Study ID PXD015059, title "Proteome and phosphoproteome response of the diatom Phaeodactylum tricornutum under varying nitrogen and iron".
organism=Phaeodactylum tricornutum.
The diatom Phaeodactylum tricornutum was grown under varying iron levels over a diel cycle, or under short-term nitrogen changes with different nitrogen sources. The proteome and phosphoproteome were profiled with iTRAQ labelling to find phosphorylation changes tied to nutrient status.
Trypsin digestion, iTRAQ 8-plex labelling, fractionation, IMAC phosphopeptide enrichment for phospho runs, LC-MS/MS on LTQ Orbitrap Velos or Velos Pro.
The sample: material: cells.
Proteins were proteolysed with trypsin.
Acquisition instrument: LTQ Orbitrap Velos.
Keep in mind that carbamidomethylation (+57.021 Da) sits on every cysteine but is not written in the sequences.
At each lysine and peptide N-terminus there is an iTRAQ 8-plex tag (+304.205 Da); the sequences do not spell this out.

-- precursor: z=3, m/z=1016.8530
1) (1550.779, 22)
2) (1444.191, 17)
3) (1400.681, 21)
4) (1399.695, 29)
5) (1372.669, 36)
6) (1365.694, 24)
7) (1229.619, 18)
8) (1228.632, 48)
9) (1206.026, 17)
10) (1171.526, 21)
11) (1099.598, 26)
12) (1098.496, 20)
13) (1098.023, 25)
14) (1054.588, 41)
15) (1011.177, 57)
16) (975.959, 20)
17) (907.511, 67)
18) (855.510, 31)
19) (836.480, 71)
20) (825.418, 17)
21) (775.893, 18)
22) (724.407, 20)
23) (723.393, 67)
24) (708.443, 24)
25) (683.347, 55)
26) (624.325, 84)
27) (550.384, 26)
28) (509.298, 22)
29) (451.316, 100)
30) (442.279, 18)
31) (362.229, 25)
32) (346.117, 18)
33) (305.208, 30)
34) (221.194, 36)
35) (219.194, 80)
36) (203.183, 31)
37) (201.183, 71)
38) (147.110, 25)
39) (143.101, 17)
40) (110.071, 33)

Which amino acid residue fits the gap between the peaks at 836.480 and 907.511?
Observed 71.031, residue mass 71.037, matched to alanine (A).

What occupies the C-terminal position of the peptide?
The residue is lysine (K).

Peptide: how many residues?
It contains 22 residues.

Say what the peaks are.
[(451.316, "y1+ +K"), (550.384, "y2+ +V"), (708.443, "y4+ +SA"), (855.510, "y5+ +F"), (1099.598, "y7+ +ED"), (1228.632, "y8+ +E"), (1365.694, "y9+ +H"), (683.347, "y9++"), (1550.779, "y11+ +GQ"), (775.893, "y11++"), (825.418, "y12++ +V"), (362.229, "b1+ +G"), (509.298, "b2+ +F"), (624.325, "b3+ +D"), (723.393, "b4+ +V"), (836.480, "b5+ +I"), (907.511, "b6+ +A"), (1054.588, "b7+ +F"), (1399.695, "b10+ +CAN"), (1098.023, "y17-H2O++"), (1206.026, "b19-NH3++"), (1011.177, "parent-NH3+++"), (346.117, "internal CAN"), (110.071, "immonium H")]

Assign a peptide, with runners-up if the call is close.
1) GFDVIAFCANVGQHEEDFSAVK (firm)